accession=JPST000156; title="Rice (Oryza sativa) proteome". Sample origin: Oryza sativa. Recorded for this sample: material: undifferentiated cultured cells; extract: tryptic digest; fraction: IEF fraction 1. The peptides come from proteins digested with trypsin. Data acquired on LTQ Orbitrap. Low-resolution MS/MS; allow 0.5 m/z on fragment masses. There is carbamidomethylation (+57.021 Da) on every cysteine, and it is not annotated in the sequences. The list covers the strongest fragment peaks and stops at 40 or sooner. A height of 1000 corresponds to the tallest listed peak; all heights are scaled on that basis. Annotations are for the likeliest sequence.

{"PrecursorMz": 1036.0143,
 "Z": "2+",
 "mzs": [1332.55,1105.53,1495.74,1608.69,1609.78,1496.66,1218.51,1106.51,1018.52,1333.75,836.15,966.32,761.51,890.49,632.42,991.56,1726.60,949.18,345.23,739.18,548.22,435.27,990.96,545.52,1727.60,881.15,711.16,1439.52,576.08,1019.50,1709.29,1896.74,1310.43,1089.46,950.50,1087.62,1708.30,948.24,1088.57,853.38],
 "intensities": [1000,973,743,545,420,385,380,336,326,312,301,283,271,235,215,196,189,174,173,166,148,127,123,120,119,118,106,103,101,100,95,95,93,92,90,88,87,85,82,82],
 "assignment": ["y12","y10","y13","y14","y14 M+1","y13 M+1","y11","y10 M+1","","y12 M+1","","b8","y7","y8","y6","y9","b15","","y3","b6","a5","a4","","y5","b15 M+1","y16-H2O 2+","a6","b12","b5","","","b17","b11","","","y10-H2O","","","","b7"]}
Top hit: YEGILYNINTEESSIGLR
Est. probability: 99%
Modified residues: none | Chemical formula: C91H143N23O32 | Theoretical neutral mass: 2070.0269 Da | Precursor mass error: -6.2 ppm | Intensity explained: 84% | Bonds covered: 12 of 17 | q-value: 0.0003 | Protein's organism: Oryza sativa | Order not shown by the fragments: Y1-I4, S14-I15, G16-L17